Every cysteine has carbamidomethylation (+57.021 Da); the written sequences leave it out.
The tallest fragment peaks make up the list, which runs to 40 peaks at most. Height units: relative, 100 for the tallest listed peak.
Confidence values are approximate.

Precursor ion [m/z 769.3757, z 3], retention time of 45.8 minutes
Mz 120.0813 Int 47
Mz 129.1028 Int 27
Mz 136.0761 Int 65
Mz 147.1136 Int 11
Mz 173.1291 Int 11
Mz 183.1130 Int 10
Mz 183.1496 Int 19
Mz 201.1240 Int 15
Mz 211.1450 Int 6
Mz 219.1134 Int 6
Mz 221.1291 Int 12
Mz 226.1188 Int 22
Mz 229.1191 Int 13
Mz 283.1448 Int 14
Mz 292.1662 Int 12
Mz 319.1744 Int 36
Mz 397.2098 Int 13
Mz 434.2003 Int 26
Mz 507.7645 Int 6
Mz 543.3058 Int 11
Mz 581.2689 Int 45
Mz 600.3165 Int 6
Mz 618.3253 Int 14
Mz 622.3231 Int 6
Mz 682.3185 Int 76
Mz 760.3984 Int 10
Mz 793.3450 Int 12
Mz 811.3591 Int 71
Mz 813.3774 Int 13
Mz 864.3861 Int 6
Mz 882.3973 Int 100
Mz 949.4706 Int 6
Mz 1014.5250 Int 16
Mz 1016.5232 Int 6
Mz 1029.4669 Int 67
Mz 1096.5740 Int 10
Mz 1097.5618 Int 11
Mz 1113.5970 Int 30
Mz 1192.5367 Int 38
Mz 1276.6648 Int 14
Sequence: YKTPQPIGEVYFAETFDSGR selected as M+1
Confidence in the match: 0.90
Modifications: none | Matched intensity: 85% | Cleavages seen: 11 of 19 | From protein: Calmegin (CLGN, O14967) | Stretches of unproven order: Y1-K2, T3-Q5, P6-E9, S18-R20
Ions assigned: y8 882.3973; y6 682.3185; y7 811.3591; y9 1029.4669; imm Y 136.0761; imm F 120.0813; y5 581.2689; y10 1192.5367; y3 319.1744; b10 1113.5970; y4 434.2003; PQ internal 226.1188; PI-CO internal 183.1496; b9 1014.5250; EV-CO internal 201.1240; b11 1276.6648; b5 618.3253; EV internal 229.1191; PIGE internal 397.2098; b2 292.1662; y7-H2O 793.3450; b10-NH3 1096.5740; b5-H2O 600.3165; PI internal 211.1450; b9++ 507.7645; FA internal 219.1134; PQPIGE internal 622.3231; y8-H2O 864.3861

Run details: organism=Homo sapiens. Proteins were cut into peptides with trypsin. The fragmentation method was HCD.